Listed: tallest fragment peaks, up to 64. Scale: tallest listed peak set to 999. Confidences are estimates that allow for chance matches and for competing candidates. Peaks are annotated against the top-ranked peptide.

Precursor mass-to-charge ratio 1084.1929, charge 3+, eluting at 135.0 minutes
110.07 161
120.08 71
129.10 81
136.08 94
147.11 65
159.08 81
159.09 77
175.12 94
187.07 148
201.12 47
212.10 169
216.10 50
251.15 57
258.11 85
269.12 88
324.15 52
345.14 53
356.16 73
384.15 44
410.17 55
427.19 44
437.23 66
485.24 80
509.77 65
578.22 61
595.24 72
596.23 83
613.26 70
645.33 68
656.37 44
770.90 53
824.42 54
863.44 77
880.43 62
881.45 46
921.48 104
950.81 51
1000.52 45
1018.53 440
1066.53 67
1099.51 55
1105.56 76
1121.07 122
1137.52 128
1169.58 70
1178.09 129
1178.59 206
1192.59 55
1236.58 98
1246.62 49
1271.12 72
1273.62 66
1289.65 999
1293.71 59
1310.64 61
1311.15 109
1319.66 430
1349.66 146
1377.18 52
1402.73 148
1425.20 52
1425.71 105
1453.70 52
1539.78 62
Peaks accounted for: 147.11 (y1 +K); 485.24 (y4 +NHS); 824.42 (y7 +PLE); 921.48 (y8 +P); 1018.53 (y9 +P); 509.77 (y9^2+); 1105.56 (y10 +S); 1192.59 (y11 +S); 1289.65 (y12 +P); 645.33 (y12^2+); 1402.73 (y13 +L); 1539.78 (y14 +H); 863.44 (y15^2+ +W); 1121.07 (y20^2+); 1178.09 (y21^2+ +N); 1271.12 (y22^2+ +W); 1319.66 (y23^2+ +P); 1425.20 (y25^2+ +PN); 1453.70 (y26^2+ +G); 187.07 (b2 +GE); 258.11 (b3 +A); 345.14 (b4 +S); 613.26 (b7 +GPN); 129.10 (y1-H2O); 1000.52 (y9-H2O); 1169.58 (y21-NH3^2+); 1311.15 (y23-NH3^2+); 384.15 (b5-H2O); 595.24 (b7-H2O); 596.23 (b7-NH3); 1310.64 (b25-NH3^2+); 159.08 (a2); 212.10 (int. PN); 216.10 (int. ASG); 251.15 (int. HL); 269.12 (int. GPN); 324.15 (int. WH); 356.16 (int. SGPN); 437.23 (int. WHL); 110.07 (imm. H); 159.09 (imm. W); 1178.59 (y21^2+ iso1); 1425.71 (y25^2+ iso1)
Top candidate: GEASGPNPWNATTLEWHLPSSPPPLENHSK
Posterior probability: 99%
Alternative assignments: -
Elemental formula: C145H212N40O46 | Error: +2.7 ppm | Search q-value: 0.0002 | Measured neutral mass: 3249.557 Da | Stretches of unproven order: G1-E2, P6-N7, A11-E15, P24-E26, N27-S29

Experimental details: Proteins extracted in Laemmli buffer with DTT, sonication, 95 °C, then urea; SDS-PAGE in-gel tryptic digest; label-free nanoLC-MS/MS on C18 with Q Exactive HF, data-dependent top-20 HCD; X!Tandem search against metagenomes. The proteins had been digested by trypsin.